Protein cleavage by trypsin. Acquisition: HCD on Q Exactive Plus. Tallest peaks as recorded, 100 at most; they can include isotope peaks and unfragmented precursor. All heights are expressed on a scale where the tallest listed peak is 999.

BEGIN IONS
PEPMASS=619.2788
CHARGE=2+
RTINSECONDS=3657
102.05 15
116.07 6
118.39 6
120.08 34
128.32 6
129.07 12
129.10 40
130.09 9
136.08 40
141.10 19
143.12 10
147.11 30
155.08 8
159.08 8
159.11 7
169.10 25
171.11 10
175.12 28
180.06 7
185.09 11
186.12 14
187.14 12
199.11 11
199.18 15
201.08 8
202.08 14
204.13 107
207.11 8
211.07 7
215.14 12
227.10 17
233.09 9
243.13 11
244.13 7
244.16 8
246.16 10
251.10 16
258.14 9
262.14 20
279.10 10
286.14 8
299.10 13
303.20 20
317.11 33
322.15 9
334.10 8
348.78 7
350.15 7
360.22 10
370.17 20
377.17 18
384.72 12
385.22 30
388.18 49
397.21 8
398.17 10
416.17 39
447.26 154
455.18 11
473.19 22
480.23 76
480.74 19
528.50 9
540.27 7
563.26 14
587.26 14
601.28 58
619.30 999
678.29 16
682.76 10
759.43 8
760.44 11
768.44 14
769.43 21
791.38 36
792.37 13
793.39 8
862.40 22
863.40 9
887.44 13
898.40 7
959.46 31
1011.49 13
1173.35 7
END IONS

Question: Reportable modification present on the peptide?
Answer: Yes, it bears carbamidomethylation on C7.

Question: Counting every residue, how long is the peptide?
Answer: A total of 10 residues.

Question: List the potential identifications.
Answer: YDPALDC(+57.02)LDR - 0.99

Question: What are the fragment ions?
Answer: y1 = 175.12, y4 = 563.26, y5 = 678.29, y6 = 791.38, y7 = 862.40, y8 = 959.46, y8++ = 480.23, b2 = 279.10, y3-H2O = 385.22, a2 = 251.10, internal-DPAL = 397.21, imm. Y = 136.08, y8++ isotope = 480.74, y7 isotope = 863.40

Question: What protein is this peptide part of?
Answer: COP9 signalosome complex subunit 6 (AXG93_1774s1460, A0A176W4C4), residues 63 to 72.

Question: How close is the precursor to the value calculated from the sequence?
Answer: The m/z should be 619.2795 in theory, so the error is -1.2 ppm.

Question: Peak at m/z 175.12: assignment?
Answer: The signal at m/z 175.12 is annotated y1: the last residue (R), charge 1+.

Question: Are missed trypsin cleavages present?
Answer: No.